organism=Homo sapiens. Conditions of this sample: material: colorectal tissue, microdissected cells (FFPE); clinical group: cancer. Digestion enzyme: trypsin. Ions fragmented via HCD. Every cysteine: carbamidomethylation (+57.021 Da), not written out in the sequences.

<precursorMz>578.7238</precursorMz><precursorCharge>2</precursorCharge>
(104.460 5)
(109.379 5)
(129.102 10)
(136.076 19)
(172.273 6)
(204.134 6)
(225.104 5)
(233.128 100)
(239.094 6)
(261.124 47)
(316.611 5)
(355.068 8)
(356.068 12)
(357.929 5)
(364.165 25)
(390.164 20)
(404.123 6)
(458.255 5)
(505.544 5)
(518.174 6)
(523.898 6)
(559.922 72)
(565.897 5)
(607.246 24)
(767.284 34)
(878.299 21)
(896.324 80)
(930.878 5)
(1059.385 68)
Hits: not identified
Precursor neutral mass: 1155.433 Da